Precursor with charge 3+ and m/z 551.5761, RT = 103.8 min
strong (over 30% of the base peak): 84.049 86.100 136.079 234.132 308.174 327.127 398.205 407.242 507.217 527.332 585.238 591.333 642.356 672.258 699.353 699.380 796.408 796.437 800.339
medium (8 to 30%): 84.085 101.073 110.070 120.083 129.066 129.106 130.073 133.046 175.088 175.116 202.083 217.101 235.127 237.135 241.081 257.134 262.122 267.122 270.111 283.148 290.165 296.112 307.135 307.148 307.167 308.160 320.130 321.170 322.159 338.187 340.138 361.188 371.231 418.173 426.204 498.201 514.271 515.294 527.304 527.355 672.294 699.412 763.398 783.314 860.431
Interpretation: NFVSNYQQSSC(cam)YR
Match probability: 90%
Elemental formula: C70H101N21O24S
Calculated monoisotopic mass: 1651.7049 Da
Precursor mass error: +0.9 ppm
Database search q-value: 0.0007
Source protein: 2,3,4,5-tetrahydropyridine-2,6-carboxylate N-succinyltransferase (F7218_07465, A0A1Q2QF66)
Species: Helicobacter pylori
Neutral mass: 1651.706 Da
Residues whose order the peaks leave open: N1-F2, S4-Q7, Q8-S9, S10-C11
Peak annotations: 120.083 -> imm. F; 175.116 -> y1; 262.122 -> b2; 338.187 -> y2; 361.188 -> b3; 585.238 -> y4; 783.314 -> y6-NH3; 800.339 -> y6

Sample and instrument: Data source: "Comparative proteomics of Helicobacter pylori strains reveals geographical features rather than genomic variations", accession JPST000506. Sample details: organism: Helicobacter pylori. The proteins had been digested by trypsin.